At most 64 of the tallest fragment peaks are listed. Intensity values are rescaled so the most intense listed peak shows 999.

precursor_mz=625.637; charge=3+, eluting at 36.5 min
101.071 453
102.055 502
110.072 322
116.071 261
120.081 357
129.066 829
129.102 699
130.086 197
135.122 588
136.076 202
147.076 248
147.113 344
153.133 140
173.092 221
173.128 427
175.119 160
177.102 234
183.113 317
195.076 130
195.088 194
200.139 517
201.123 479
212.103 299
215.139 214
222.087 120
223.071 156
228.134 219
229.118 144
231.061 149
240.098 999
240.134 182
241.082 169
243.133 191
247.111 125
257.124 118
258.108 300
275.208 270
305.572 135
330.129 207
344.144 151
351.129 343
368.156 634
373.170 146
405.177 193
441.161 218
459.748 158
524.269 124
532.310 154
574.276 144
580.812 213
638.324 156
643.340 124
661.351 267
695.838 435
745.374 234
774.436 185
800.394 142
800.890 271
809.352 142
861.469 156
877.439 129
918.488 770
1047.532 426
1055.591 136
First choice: EQQVDDLEGSLEQEKK (99%)
Calculated monoisotopic mass: 1873.8905 Da
Bonds covered: 13 of 15
Measured neutral mass: 1873.889 Da
Termini: one end was not made by the enzyme
Peaks accounted for:
* 240.098 = b2-H2O
* 918.488 = y8
* 129.102 = y1-H2O
* 368.156 = b3-H2O
* 200.139 = int. QV-CO
* 102.055 = a1
* 201.123 = int. SL
* 101.071 = Imm-Q
* 695.838 = y12²⁺
* 173.128 = int. SL-CO
* 1047.532 = y9
* 147.113 = y1
* 183.113 = int. SL-H2O
* 258.108 = b2
* 800.890 = y14-NH3²⁺
* 275.208 = y2
* 661.351 = y5
* 745.374 = y13²⁺
* 228.134 = int. QV
* 215.139 = int. LE-CO
* 580.812 = y10²⁺
* 330.129 = int. VDD
* 130.086 = y1-NH3
* 243.133 = int. LE
* 774.436 = y6
* 241.082 = b2-NH3
* 459.748 = y8²⁺
* 861.469 = y7
* 638.324 = y11²⁺
* 532.310 = y4
* 344.144 = int. DDL
* 231.061 = int. DD
* 229.118 = int. DL
* 800.394 = y14-H2O²⁺
* 643.340 = y5-H2O
* 524.269 = y9²⁺
* 257.124 = int. QQ

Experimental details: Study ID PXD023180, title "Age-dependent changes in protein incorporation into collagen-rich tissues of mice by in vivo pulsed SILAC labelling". In terms of species, the sample is from Mus musculus. The sample: treatment: pulsed SILAC heavy lysine diet. The sample was digested using trypsin. The fragmentation method was HCD.